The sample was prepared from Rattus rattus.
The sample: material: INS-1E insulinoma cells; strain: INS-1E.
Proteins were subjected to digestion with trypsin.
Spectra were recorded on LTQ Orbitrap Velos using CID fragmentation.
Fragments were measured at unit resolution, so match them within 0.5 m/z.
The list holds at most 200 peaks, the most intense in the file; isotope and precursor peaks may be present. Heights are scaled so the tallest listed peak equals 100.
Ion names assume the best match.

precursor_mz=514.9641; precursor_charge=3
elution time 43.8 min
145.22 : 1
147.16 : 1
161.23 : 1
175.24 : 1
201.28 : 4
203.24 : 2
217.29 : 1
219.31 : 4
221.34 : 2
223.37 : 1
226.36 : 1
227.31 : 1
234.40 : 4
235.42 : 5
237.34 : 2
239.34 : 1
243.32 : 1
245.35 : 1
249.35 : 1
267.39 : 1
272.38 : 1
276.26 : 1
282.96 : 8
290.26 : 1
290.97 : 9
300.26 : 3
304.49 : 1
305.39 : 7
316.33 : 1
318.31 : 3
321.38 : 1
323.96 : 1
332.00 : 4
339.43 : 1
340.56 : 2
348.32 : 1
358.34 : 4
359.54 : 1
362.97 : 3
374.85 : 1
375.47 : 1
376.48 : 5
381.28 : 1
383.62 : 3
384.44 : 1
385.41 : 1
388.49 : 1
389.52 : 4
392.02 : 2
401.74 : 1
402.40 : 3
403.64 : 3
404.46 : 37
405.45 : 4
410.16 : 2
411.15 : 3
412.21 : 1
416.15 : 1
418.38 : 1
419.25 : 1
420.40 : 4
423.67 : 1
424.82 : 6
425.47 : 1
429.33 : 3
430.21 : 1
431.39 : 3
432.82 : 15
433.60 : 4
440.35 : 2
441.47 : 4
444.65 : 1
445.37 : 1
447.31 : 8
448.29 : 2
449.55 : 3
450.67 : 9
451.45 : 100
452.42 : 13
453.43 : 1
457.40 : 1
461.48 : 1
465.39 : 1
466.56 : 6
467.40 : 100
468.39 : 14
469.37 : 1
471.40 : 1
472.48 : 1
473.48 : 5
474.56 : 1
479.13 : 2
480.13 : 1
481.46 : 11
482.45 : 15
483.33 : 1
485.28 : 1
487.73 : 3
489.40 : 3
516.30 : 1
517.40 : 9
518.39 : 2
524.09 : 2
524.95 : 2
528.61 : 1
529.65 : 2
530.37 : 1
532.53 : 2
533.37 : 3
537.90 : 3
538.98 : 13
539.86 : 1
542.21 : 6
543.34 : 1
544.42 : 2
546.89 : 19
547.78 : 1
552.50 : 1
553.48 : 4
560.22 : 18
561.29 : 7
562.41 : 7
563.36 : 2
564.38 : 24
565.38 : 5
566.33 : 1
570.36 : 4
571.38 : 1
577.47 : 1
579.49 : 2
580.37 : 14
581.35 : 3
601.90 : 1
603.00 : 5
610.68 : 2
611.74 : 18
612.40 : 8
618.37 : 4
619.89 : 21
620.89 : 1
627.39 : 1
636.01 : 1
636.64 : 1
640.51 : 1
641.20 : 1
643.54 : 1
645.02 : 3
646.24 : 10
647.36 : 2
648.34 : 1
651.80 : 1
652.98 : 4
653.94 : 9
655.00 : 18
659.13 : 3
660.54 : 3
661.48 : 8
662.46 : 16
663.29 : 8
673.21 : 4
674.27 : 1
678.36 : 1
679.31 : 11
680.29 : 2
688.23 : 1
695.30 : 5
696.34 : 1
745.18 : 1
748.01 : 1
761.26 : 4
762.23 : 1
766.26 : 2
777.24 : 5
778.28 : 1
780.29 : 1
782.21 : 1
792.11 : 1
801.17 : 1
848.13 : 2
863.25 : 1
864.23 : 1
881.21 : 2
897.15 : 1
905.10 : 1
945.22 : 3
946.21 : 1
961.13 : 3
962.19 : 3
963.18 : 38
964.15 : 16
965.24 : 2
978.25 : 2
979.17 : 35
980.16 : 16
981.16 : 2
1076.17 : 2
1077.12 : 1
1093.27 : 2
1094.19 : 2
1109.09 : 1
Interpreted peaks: 451.45 = y1 | 290.97 = y2++ or b2++ | 432.82 = y5++ or b5++ | 482.45 = y6++ or b6++ | 546.89 = b7++ or y7-H2O++ | 580.37 = y2 or b2 | 662.46 = y3-NH3 or b3-NH3 | 679.31 = y3 or b3 | 963.18 = b6 or y6 | 452.42 = y1 iso1
Plausible peptides:
1) [iTRAQ8plex]-QM[Oxidation]VANVEK[iTRAQ8plex] [less likely, 35%]
2) [iTRAQ8plex]-M[Oxidation]QVANIDK[iTRAQ8plex] [less likely, 10%]
The fragments do not clearly separate these candidates.